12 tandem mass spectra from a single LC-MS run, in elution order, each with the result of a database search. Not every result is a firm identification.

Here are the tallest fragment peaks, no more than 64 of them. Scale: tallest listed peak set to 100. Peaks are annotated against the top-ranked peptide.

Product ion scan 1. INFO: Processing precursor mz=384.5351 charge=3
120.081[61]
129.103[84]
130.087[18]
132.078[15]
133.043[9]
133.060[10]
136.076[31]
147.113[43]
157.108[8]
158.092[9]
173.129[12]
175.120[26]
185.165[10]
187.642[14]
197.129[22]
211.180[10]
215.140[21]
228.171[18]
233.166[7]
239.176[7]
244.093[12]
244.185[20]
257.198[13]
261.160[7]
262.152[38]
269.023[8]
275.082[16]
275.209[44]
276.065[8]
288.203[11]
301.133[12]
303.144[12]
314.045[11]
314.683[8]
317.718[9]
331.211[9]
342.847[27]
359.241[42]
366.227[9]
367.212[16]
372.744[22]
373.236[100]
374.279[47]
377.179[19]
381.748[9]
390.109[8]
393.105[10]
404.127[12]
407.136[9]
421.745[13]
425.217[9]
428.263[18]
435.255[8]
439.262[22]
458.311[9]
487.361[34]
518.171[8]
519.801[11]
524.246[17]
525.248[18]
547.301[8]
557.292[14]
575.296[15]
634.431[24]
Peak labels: 373.236 is y6-17^2+, 129.103 is y1-18, 120.081 is imm. F, 374.279 is y3, 275.209 is y2, 147.113 is y1, 487.361 is y4, 634.431 is y5, 439.262 is y7^2+, 244.185 is y4^2+, 130.087 is y1-17, 275.082 is b2, 187.642 is y3^2+, 257.198 is y2-18, 404.127 is internal C(+57.02)DQ, 381.748 is y6^2+, 317.718 is y5^2+, 133.043 is imm. C(cam), 390.109 is b3, 518.171 is b4
Assignment: NC(+57.02)DQFLVKK
Assignment confidence: 99%

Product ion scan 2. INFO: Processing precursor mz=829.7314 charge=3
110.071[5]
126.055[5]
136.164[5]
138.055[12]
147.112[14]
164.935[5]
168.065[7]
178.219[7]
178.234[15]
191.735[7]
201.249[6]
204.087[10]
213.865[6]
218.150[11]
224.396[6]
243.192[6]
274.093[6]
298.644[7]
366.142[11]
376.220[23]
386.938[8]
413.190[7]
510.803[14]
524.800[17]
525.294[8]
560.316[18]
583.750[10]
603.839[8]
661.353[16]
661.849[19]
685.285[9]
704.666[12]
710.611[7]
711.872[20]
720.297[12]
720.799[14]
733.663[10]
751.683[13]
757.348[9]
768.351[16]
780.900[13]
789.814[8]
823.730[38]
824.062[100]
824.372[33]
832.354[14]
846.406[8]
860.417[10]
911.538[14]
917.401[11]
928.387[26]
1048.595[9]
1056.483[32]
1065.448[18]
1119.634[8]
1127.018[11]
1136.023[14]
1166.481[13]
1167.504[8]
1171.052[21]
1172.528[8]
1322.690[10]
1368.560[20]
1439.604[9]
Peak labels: 824.062 is prec-17^3+, 823.730 is prec-18^3+, 1056.483 is b20^2+, 928.387 is y9, 376.220 is y4, 1171.052 is b23^2+, 711.872 is b14^2+, 1368.560 is y13, 661.849 is b13^2+ 13C, 560.316 is b11^2+, 1065.448 is y10, 524.800 is b10^2+, 768.351 is y8, 661.353 is b13^2+, 911.538 is b9, 147.112 is y1, 832.354 is y16^2+, 720.799 is y14^2+ 13C, 1136.023 is y22-18^2+, 1166.481 is y11, 720.297 is y14^2+, 218.150 is y2, 1127.018 is b22-17^2+, 917.401 is y18^2+, 860.417 is b16^2+, 583.750 is y11^2+, 1048.595 is b10, 1439.604 is y14, 1119.634 is b11, 603.839 is b12^2+, 110.071 is imm. H
Assignment: VVGRLEAVSHASDTHC(+57.02)GYGDSAAK
Assignment confidence: 99%

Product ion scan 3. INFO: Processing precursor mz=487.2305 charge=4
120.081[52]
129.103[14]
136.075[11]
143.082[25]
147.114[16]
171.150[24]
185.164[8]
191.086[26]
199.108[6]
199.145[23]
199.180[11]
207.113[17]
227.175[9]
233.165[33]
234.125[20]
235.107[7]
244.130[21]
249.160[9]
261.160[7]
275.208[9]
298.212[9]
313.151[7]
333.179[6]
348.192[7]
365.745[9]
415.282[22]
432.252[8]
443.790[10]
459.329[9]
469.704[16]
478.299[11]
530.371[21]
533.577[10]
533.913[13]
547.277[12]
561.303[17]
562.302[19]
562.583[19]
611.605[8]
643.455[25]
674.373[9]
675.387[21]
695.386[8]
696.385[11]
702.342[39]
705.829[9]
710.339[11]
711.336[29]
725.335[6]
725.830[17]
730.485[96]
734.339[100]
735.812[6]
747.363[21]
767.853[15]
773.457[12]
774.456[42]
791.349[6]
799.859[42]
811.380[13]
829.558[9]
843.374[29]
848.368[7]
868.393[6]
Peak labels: 734.339 is y12^2+, 120.081 is imm. F, 799.859 is y13^2+, 702.342 is y12-64^2+, 233.165 is a2, 843.374 is y14^2+, 562.583 is y14^3+, 725.830 is y12-17^2+, 147.114 is y1, 767.853 is y13-64^2+, 129.103 is y1-18, 533.913 is y13^3+ 13C, 547.277 is y4, 136.075 is imm. Y, 533.577 is y13^3+, 705.829 is y11^2+, 611.605 is y15^3+, 432.252 is y3, 261.160 is b2, 348.192 is b3, 791.349 is y13-17^2+, 725.335 is y12-18^2+
Assignment: IFSMGYRGPM(+15.99)NEDREK
Assignment confidence: 99%

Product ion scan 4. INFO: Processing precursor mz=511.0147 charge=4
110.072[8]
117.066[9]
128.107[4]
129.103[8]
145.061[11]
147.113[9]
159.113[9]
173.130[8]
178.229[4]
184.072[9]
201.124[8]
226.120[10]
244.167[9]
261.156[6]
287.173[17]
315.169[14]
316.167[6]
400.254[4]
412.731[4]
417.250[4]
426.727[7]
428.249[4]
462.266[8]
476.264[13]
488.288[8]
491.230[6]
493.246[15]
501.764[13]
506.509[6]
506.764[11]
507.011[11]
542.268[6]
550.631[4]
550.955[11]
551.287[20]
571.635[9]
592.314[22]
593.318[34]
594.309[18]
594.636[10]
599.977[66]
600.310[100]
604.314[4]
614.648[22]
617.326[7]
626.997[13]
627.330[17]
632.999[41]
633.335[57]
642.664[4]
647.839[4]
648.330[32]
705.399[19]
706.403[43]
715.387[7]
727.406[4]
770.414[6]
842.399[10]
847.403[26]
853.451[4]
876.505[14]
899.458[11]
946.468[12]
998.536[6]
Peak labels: 600.310 is y15^3+ 13C, 599.977 is y15^3+, 633.335 is y16^3+ 13C, 632.999 is y16^3+, 847.403 is y7, 551.287 is y14^3+ 13C, 946.468 is y8, 506.764 is prec-18^4+ 13C, 550.955 is y14^3+, 145.061 is b2, 899.458 is y15^2+, 507.011 is prec-18^4+ 13C2, 226.120 is b3-18, 117.066 is a2, 244.167 is y2, 147.113 is y1, 110.072 is imm. H, 129.103 is y1-18, 491.230 is y4, 542.268 is y9^2+, 506.509 is prec-18^4+, 604.314 is y5
Assignment: GSVFLRNPSHVNELC(+57.02)SPK
Assignment confidence: 99%

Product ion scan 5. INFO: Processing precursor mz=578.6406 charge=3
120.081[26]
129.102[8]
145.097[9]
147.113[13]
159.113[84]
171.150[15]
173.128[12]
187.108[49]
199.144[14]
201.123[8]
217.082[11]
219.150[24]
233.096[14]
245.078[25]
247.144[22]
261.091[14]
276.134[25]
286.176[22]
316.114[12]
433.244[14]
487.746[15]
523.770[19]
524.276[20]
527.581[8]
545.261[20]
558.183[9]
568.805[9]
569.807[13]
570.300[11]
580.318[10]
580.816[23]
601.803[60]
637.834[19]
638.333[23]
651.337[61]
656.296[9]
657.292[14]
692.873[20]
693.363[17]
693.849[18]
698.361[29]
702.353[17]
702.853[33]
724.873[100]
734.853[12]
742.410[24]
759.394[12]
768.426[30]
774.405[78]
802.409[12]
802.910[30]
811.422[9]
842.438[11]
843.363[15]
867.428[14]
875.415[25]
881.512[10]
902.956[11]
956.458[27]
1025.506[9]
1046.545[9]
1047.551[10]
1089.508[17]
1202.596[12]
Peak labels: 724.873 is y13^2+, 159.113 is a2, 774.405 is y14^2+, 651.337 is y12^2+, 601.803 is y11^2+, 187.108 is b2, 120.081 is imm. F, 875.415 is y8, 742.410 is b7-18, 219.150 is internal VF-28, 286.176 is b3, 247.144 is internal VF, 692.873 is y13-64^2+, 545.261 is y10^2+, 1089.508 is y10, 487.746 is y9^2+, 171.150 is internal VV-28, 433.244 is b4, 199.144 is internal VV, 569.807 is y11-64^2+, 147.113 is y1, 1202.596 is y11, 811.422 is y8-64, 129.102 is y1-18
Assignment: SVVFVIDVSGSM(+15.99)HGRK
Assignment confidence: 99%

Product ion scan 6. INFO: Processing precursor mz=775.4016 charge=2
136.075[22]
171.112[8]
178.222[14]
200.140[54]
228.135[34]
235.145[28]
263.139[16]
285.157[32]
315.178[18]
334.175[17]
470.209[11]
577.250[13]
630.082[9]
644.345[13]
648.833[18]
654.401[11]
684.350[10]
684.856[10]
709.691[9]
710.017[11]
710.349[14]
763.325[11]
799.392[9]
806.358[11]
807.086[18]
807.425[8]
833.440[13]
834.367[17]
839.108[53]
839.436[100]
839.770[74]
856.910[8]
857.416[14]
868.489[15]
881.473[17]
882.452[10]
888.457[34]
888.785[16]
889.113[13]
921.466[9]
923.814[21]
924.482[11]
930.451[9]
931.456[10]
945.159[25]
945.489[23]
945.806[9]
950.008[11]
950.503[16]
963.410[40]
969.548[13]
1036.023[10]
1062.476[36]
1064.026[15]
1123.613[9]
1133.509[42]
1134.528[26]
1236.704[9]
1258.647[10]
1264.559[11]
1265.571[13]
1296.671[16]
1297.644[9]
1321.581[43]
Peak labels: 839.436 is y7, 924.482 is b9, 171.112 is b2
Assignment: GLPQSVERGC(+57.02)PPPR
Assignment confidence: 25%
Not ruled out: anything else, probability 75%

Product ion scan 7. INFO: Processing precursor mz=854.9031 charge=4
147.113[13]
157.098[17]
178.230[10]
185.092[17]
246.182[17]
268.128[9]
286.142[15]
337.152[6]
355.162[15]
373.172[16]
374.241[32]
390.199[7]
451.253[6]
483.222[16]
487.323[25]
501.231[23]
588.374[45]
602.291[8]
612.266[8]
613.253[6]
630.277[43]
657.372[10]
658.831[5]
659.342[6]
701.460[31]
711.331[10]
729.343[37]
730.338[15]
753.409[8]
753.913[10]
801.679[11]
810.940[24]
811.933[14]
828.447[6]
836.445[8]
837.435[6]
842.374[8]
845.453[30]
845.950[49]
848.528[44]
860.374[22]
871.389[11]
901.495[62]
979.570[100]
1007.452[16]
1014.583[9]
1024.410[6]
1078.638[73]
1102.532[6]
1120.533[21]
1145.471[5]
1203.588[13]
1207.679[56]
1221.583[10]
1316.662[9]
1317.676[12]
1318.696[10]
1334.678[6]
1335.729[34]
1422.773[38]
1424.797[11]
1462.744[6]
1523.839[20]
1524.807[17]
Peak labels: 901.495 is y7, 374.241 is y3, 246.182 is y2, 147.113 is y1, 657.372 is y5, 1014.583 is y8, 451.253 is y7^2+, 1024.410 is b18^2+, 1145.471 is b20^2+
Assignment: C(+57.02)AC(+57.02)GTLGPEC(+57.02)C(+57.02)QRPQGSQQNLLPFPWQVK
Assignment confidence: 90%
Probable co-eluting peptide: SPTSQEVMFLTIQVK (2+, m/z 854.46): 185.092 is b2, 286.142 is b3, 373.172 is b4, 487.323 is y4, 501.231 is b5, 588.374 is y5, 630.277 is b6, 701.460 is y6, 729.343 is b7, 848.528 is y7, 979.570 is y8, 1007.452 is b9, 1078.638 is y9, 1120.533 is b10, 1207.679 is y10, 1221.583 is b11, 1334.678 is b12, 1422.773 is y12

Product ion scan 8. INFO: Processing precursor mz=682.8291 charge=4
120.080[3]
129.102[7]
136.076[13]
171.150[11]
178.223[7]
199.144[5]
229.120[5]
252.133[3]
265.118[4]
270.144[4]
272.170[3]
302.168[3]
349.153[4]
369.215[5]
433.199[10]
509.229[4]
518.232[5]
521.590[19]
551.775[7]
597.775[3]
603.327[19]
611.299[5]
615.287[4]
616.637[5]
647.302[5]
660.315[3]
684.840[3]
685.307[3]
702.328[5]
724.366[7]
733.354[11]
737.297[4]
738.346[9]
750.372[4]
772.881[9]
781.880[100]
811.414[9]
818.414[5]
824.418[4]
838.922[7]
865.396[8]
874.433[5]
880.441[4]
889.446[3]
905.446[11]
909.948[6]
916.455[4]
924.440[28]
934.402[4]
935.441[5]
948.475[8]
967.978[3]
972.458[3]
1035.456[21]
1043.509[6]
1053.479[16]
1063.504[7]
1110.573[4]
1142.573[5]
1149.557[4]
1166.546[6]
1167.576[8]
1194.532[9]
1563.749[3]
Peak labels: 781.880 is y14^2+, 1035.456 is b9-18, 521.590 is y14^3+, 1053.479 is b9, 136.076 is imm. Y, 733.354 is y13^2+, 433.199 is b7^2+, 772.881 is y14-18^2+, 1194.532 is y10, 811.414 is y7, 948.475 is y8, 865.396 is b7, 1063.504 is y9, 1166.546 is b10, 647.302 is y11^2+, 369.215 is internal PTAV, 702.328 is b6, 518.232 is b9-18^2+, 611.299 is y5, 270.144 is internal PTA, 880.441 is y16-17^2+, 934.402 is b8-18, 615.287 is internal PTAVMD, 252.133 is internal PTA-18, 120.080 is imm. F, 685.307 is b6-17, 597.775 is y10^2+
Assignment: KNPM(+15.99)TNYSTIPTAVMDHSISAFMR
Assignment confidence: 90%

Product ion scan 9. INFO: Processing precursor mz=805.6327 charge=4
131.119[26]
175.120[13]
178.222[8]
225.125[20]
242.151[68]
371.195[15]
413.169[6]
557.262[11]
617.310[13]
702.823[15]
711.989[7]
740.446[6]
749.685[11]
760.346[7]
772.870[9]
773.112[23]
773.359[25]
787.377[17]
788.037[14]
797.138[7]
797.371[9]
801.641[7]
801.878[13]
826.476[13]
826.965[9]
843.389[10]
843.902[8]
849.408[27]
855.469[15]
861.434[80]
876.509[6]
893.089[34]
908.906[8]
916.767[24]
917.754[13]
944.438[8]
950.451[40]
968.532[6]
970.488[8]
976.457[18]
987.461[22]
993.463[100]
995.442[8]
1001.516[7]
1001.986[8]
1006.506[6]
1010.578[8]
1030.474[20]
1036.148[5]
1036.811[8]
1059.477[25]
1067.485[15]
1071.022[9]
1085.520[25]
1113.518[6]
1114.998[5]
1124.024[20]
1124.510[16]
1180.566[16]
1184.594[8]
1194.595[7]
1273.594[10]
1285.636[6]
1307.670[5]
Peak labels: 993.463 is y25^3+, 861.434 is y7, 242.151 is b2, 950.451 is y24^3+, 893.089 is y22^3+, 849.408 is y21^3+, 916.767 is y23^3+, 225.125 is b2-17, 1124.024 is y19^2+, 976.457 is y8, 787.377 is y20^3+, 1180.566 is y20^2+, 702.823 is y12^2+, 371.195 is b3, 1067.485 is y18^2+, 617.310 is y5, 175.120 is y1, 749.685 is y19^3+, 557.262 is y9^2+, 1273.594 is y21^2+, 711.989 is y18^3+, 760.346 is y13^2+, 1113.518 is y9, 1036.148 is y26^3+
Assignment: LQETAMWLLSQQRDDGSFHDPFPVMDR
Assignment confidence: 99%

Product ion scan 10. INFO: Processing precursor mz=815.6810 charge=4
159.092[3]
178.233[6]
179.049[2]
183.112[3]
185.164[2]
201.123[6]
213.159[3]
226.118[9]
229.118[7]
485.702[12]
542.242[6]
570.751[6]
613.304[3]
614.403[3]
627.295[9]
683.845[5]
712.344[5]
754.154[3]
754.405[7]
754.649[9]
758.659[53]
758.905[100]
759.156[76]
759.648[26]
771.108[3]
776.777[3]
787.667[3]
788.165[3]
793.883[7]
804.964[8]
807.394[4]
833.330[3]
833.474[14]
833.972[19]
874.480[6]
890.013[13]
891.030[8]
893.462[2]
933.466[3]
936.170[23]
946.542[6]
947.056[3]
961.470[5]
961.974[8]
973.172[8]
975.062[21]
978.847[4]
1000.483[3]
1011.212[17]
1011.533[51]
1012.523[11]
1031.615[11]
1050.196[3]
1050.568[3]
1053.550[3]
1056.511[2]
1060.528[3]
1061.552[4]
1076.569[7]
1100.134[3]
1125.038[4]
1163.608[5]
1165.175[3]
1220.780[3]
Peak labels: 758.905 is y27^4+ 13C, 759.156 is y27^4+ 13C2, 758.659 is y27^4+, 936.170 is y25^3+, 975.062 is y18^2+, 833.972 is y15^2+ 13C, 1011.212 is y27^3+, 833.474 is y15^2+, 890.013 is y16^2+, 1031.615 is y19^2+, 804.964 is y14^2+, 229.118 is b2, 201.123 is a2, 946.542 is y17^2+, 978.847 is y26^3+, 1050.568 is b19-17^2+, 614.403 is y5, 776.777 is y21^3+, 1100.134 is y20^2+
Assignment: LDPQGEYEEHLGILGPVIRAEVDDVIQVR
Assignment confidence: 90%

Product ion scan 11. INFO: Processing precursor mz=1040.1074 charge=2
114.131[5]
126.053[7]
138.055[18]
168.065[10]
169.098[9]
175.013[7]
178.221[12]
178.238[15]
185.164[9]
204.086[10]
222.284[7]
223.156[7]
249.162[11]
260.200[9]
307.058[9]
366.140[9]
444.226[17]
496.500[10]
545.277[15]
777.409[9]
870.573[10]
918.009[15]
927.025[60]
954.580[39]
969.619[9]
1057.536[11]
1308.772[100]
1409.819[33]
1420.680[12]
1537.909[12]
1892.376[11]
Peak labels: 1308.772 is y12, 927.025 is y17^2+, 954.580 is y8, 1409.819 is y13, 444.226 is internal PAFQ, 545.277 is internal PAFQT, 918.009 is y17-18^2+, 260.200 is y2, 169.098 is internal PA
Assignment: LLPAFQTPSGIPWALLNIK
Assignment confidence: 90%

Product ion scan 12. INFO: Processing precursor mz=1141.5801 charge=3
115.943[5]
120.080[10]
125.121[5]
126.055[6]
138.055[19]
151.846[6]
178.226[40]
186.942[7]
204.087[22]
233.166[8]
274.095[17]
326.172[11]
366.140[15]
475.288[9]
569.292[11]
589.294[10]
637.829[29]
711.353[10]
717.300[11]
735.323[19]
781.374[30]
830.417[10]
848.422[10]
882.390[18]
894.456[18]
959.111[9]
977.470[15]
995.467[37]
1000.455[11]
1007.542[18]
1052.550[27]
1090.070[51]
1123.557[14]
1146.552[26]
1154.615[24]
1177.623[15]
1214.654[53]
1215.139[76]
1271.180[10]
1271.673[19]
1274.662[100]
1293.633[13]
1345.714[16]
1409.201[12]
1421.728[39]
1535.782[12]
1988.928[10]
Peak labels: 1274.662 is y11, 1421.728 is y12, 995.467 is b8, 637.829 is y11^2+, 1271.673 is y22^2+ 13C, 735.323 is b6, 882.390 is b7, 977.470 is b8-18, 1409.201 is y24^2+, 717.300 is b6-18, 569.292 is internal PTQEL, 326.172 is internal PLD, 1271.180 is y22^2+, 120.080 is imm. F, 711.353 is y12^2+, 589.294 is y10^2+, 475.288 is y4, 233.166 is a2
Assignment: LFSEEEFLPLDPTQELIFPPELMTMAEKK
Assignment confidence: 90%

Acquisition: Protein digestion was performed with trypsin. Instrument = Orbitrap Fusion Lumos; fragmentation = HCD.